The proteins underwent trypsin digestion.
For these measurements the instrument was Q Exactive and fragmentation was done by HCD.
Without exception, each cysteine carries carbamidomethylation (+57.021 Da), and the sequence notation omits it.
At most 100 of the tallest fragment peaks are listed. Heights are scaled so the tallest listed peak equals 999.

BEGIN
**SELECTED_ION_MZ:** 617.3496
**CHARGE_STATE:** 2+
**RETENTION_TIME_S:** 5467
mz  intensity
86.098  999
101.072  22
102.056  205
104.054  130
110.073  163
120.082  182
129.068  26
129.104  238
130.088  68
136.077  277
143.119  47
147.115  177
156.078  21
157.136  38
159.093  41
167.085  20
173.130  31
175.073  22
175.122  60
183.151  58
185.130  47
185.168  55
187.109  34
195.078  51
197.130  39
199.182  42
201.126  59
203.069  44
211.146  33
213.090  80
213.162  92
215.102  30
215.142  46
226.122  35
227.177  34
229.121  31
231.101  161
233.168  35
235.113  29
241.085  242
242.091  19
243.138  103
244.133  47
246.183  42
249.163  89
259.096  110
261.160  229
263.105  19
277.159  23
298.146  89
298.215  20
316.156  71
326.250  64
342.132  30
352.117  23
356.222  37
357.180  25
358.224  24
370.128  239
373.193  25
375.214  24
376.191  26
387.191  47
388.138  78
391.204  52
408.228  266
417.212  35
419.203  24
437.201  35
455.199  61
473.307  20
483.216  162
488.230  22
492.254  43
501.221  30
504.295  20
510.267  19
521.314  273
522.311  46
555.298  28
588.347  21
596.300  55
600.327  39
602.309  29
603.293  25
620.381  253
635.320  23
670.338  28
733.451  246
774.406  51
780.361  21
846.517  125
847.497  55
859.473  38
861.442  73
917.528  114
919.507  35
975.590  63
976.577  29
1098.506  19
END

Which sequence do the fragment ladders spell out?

Given a precursor m/z of 617.3496 and a charge of 2+, the neutral mass equals 1232.685 Da.

y ions, from the C-terminus, starting at water plus a proton (19.018):
y1 147.115: +128.097 = K
y2 261.160: +114.045 = N
y3 408.228: +147.068 = F
y4 521.314: +113.086 = L/I
y5 620.381: +99.067 = V
y6 733.451: +113.070 = L/I
y8 975.590: +242.139 = a mass that would fit E + L/I, or K + N
From: last y ion; to: whole peptide (MH+); difference: 258.10 = tentatively E + E

b ladder from the N-terminus, baseline proton = 1.007:
b2 259.096: +258.089 = tentatively E + E
b3 388.138: +129.042 = E
b4 501.221: +113.083 = L/I

That gives {258.089}ELLVLFNK; these steps do not settle the rest. Read L as L or I.

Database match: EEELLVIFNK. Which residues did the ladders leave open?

258.089 Da is EE, whose residues add up to 258.085.
The whole peptide comes to 1232.665 Da, against 1232.685 measured.

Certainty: very high, 99%
Matched peaks: imm. L/I at 86.098 | y4 at 521.314 | y3 at 408.228 | y5 at 620.381 | y6 at 733.451 | b2-H2O at 241.085 | b3-H2O at 370.128 | y1-H2O at 129.104 | y2 at 261.160 | a1 at 102.056 | imm. F at 120.082 | y1 at 147.115 | b4-H2O at 483.216 | a2 at 231.101 | b2 at 259.096 | internal EL at 243.138 | internal LV at 213.162 | b3 at 388.138 | y1-NH3 at 130.088 | y8 at 975.590 | internal LV-CO at 185.168 | b5-H2O at 596.300 | y3-NH3 at 391.204 | y2-NH3 at 244.133 | internal EL-CO at 215.142 | internal LL-CO at 199.182 | internal ELL at 356.222 | internal LL at 227.177 | b4 at 501.221 | y4-NH3 at 504.295